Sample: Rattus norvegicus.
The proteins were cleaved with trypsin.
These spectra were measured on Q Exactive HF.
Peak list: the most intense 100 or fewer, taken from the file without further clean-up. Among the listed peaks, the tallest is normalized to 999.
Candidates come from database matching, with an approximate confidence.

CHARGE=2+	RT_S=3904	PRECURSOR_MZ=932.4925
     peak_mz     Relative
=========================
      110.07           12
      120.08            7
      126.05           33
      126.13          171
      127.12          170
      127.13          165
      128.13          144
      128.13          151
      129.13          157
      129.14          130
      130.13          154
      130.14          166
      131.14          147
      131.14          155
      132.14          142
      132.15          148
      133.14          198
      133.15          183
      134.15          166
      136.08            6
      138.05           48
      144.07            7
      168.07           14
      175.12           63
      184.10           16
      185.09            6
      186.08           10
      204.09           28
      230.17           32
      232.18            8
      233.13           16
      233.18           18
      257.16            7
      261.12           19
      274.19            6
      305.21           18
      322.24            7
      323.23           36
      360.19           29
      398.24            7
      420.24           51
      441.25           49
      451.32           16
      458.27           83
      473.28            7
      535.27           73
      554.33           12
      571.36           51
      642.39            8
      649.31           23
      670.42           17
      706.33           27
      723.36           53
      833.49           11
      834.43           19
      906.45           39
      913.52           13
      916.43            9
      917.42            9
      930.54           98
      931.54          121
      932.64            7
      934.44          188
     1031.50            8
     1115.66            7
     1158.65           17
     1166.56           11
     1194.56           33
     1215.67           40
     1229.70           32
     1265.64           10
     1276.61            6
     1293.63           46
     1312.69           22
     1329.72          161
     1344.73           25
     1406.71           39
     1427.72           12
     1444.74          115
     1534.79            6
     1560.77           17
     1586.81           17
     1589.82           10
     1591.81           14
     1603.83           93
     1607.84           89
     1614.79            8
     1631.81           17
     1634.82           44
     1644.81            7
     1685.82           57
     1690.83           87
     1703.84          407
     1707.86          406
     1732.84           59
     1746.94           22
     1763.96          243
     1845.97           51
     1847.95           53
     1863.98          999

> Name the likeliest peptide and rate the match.
[TMTpro]-DDNGK[Succinyl]PYVLPSVR (90%)

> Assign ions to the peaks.
126.13,reporter
127.12,reporter
127.13,reporter
128.13,reporter
128.13,reporter
129.13,reporter
129.14,reporter
130.13,reporter
130.14,reporter
131.14,reporter
131.14,reporter
132.14,reporter
132.15,reporter
133.14,reporter
133.15,reporter
134.15,reporter
136.08,immonium Y
175.12,y1
257.16,y2-NH3
274.19,y2
305.21,whole tag
360.19,int PYV
420.24,b1
441.25,y4-NH3
458.27,y4
473.28,int PYVL
535.27,b2
554.33,y5-NH3
571.36,y5
649.31,b3
670.42,y6
706.33,b4
833.49,y7
906.45,a5
913.52,y8-NH3
916.43,b5-H2O
917.42,b5-NH3
930.54,y8
934.44,b5
1031.50,b6
1158.65,y9
1166.56,a7
1194.56,b7
1215.67,y10
1265.64,a8
1276.61,b8-NH3
1293.63,b8
1312.69,y11-NH3
1329.72,y11
1406.71,b9
1427.72,y12-NH3
1444.74,y12
1863.98,p

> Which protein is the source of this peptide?
Aspartate aminotransferase, mitochondrial (Got2, P00507), residues 69 to 81; the same sequence is also encoded elsewhere (other genes: 1).

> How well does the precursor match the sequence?
Compared with the calculated m/z (932.4922), the error amounts to +0.3 ppm.

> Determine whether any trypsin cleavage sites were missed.
There are none.